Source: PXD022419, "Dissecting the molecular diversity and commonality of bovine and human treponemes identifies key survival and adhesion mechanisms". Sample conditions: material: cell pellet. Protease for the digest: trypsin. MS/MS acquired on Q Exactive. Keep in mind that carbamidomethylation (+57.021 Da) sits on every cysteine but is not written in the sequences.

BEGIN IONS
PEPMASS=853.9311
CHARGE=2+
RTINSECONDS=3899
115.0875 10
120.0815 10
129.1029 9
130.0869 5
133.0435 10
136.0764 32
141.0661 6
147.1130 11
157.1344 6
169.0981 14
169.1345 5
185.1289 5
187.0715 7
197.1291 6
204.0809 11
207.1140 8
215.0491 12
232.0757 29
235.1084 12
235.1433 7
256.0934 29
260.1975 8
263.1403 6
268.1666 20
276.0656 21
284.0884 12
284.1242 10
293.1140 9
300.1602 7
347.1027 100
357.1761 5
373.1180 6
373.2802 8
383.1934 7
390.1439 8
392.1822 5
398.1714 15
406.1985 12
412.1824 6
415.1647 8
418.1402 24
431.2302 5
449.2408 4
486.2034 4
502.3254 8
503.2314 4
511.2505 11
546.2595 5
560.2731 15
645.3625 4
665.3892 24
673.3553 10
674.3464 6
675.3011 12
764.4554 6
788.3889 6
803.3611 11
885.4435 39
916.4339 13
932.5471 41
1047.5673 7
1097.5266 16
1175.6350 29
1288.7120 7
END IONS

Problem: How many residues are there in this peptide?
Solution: It contains 14 residues.

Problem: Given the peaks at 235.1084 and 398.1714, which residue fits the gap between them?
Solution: The observed gap, 163.0630, agrees with the residue mass of tyrosine (Y), 163.0633.

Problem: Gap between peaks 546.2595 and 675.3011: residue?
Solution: The gap equals 129.0416 and corresponds to glutamate (E), which has a residue mass of 129.0426.

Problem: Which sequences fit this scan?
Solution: SFYVLPDPLEEQNR (0.90)

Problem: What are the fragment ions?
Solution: {"885.4435": "y7", "136.0764": "Imm-Y", "1097.5266": "y9", "398.1714": "b3", "675.3011": "y5", "235.1084": "b2", "120.0815": "Imm-F", "207.1140": "a2", "788.3889": "y6", "546.2595": "y4"}
Likely co-fragmented peptide: ACDALGADPAVYELLK (2+), giving y1 147.1130, b2 232.0757, y2 260.1975, b3 347.1027, y3 373.2802, b4 418.1402, y4 502.3254, y5 665.3892, y6 764.4554, y8 932.5471, y9 1047.5673, y11 1175.6350, y12 1288.7120